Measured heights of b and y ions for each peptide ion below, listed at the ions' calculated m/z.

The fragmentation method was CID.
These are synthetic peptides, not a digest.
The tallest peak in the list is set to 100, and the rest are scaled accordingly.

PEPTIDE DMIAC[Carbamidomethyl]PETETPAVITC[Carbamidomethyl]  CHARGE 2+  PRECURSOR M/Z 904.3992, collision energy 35
280.096 8 y2
360.159 4 b3
393.180 16 y3
431.196 5 b4
492.249 9 y4
563.286 8 y5
591.227 26 b5
660.339 28 y6
688.279 7 b6
761.386 37 y7
817.322 100 b7
890.429 40 y8
918.370 16 b8
991.477 17 y9
1047.412 44 b9
1120.519 11 y10
1148.460 29 b10
1217.572 32 y11
1245.513 5 b11
1316.550 13 b12
1377.603 14 y12
1415.618 44 b13
1448.640 6 y13
1528.702 26 b14
1629.750 19 b15
1692.764 1 y15

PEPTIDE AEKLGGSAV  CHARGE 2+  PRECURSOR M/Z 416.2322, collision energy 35
118.086 1 y1
189.123 5 y2
201.087 36 b2
250.147 1 b5^2
276.155 1 y3
316.192 10 y7^2
322.174 2 b7^2
329.182 8 b3
333.177 5 y4
357.693 30 b8^2
390.198 12 y5
442.266 12 b4
499.287 8 b5
503.282 17 y6
556.309 4 b6
631.377 100 y7
643.341 8 b7
714.378 55 b8
760.420 4 y8

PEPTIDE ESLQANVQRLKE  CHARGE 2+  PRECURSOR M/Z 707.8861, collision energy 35
217.082 1 b2
276.155 19 y2
330.166 3 b3
386.737 1 y6^2
389.239 10 y3
443.759 2 y7^2
458.225 8 b4
479.277 5 y8^2
513.770 16 b9^2
529.262 9 b5
543.307 21 y9^2
545.341 48 y4
570.312 9 b10^2
599.849 38 y10^2
634.359 40 b11^2
643.305 74 b6
643.365 74 y11^2
673.399 56 y5
742.373 12 b7
772.468 31 y6
870.432 8 b8
886.510 59 y7
957.548 84 y8
1026.533 43 b9
1085.606 18 y9
1139.617 100 b10
1198.690 1 y10
1267.712 1 b11
1285.722 1 y11

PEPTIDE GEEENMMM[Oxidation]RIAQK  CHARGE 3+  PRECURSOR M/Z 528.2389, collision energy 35
187.071 9 b2
230.150 1 y4^2
275.171 1 y2
308.200 1 y5^2
316.114 2 b3
346.208 1 y3
381.718 3 y6^2
445.157 3 b4
447.238 7 y7^2
512.759 5 y8^2
559.199 1 b5
562.712 1 b9^2
569.780 11 y9^2
615.394 1 y5
619.254 1 b10^2
634.301 20 y10^2
654.773 2 b11^2
690.240 10 b6
698.823 100 y11^2
762.429 1 y6
763.344 2 y12^2
821.280 1 b7
893.470 1 y7
968.316 1 b8
1024.510 1 y8
1124.417 1 b9

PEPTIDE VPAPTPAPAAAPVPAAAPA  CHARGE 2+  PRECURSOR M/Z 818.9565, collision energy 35
258.145 2 y3
268.166 1 b3
329.182 1 y4
365.218 1 b4
400.219 1 y5
466.266 1 b5
497.272 27 y6
563.319 1 b6
596.340 1 y7
634.356 3 b7
693.393 8 y8
731.409 1 b8
764.430 7 y9
802.446 2 b9
835.467 1 y10
873.483 7 b10
906.504 1 y11
944.520 17 b11
1003.557 3 y12
1041.573 1 b12
1074.594 1 y13
1140.641 80 b13
1171.647 1 y14
1237.694 1 b14
1308.731 3 b15
1369.747 1 y16
1379.768 9 b16
1450.805 100 b17

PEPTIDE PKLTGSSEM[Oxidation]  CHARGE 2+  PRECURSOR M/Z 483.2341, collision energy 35
166.053 63 y1
226.155 27 b2
249.158 2 b5^2
295.096 11 y2
336.190 1 b7^2
339.239 27 b3
382.128 31 y3
400.711 20 b8^2
434.708 5 y8^2
440.287 47 b4
469.160 16 y4
497.308 11 b5
526.181 27 y5
584.340 42 b6
627.229 28 y6
671.372 16 b7
740.313 27 y7
800.415 100 b8
868.408 7 y8

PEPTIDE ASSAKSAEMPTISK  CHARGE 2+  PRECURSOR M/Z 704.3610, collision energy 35
234.145 10 y2
246.108 2 b3
302.158 3 b7^2
317.146 6 b4
347.229 5 y3
403.210 1 y7^2
432.200 1 b9^2
445.241 10 b5
448.277 3 y4
482.244 2 y9^2
531.250 3 b11^2
532.273 13 b6
545.329 38 y5
546.292 23 y10^2
581.810 7 y11^2
587.792 2 b12^2
603.310 11 b7
625.326 22 y12^2
631.308 5 b13^2
668.842 10 y13^2
676.370 41 y6
732.352 16 b8
805.412 23 y7
863.393 27 b9
876.450 32 y8
960.445 2 b10
963.482 100 y9
1061.493 6 b11
1091.577 12 y10
1162.614 3 y11
1174.577 17 b12
1249.646 2 y12
1261.609 8 b13

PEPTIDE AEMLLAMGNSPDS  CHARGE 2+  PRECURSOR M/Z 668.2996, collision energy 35
201.087 1 b2
221.077 1 y2
318.130 7 y3
332.127 4 b3
405.162 9 y4
445.212 8 b4
519.205 2 y5
558.296 52 b5
576.226 82 y6
629.333 46 b6
707.266 44 y7
760.373 100 b7
778.304 55 y8
817.395 3 b8
891.388 15 y9
931.438 8 b9
1004.472 3 y10
1018.470 7 b10
1115.522 3 b11
1135.512 1 y11
1230.549 1 b12
1264.555 1 y12

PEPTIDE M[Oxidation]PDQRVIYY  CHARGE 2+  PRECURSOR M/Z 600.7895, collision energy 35
182.081 5 y1
245.095 5 b2
322.645 1 b5^2
345.145 60 y2
357.203 1 y5^2
360.122 4 b3
372.179 7 b6^2
428.721 31 b7^2
458.229 3 y3
478.745 13 y7^2
488.181 4 b4
510.253 100 b8^2
527.272 4 y8^2
557.297 1 y4
644.282 3 b5
713.398 4 y5
743.350 15 b6
841.457 12 y6
856.435 83 b7
956.484 10 y7
1019.498 13 b8
1053.536 3 y8

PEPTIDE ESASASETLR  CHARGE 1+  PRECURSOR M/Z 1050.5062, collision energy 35
375.151 1 b4
389.251 22 y3
446.188 1 b5
518.293 4 y4
533.220 1 b6
605.325 5 y5
662.263 1 b7
676.362 7 y6
763.310 10 b8
763.394 10 y7
834.432 9 y8
876.395 1 b9
921.464 100 y9

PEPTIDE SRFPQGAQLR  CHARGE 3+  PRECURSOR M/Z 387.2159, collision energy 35
175.119 49 y1
196.108 1 b3^2
208.634 10 y3^2
244.140 39 b2
244.153 39 y4^2
272.664 27 y5^2
308.664 98 b5^2
336.693 2 y6^2
337.174 18 b6^2
372.693 85 b7^2
391.209 15 b3
416.262 69 y3
436.722 14 b8^2
458.754 56 y8^2
487.299 22 y4
488.262 6 b4
493.264 5 b9^2
536.804 6 y9^2
544.320 100 y5
616.320 10 b5
672.379 3 y6
673.342 3 b6
744.379 1 b7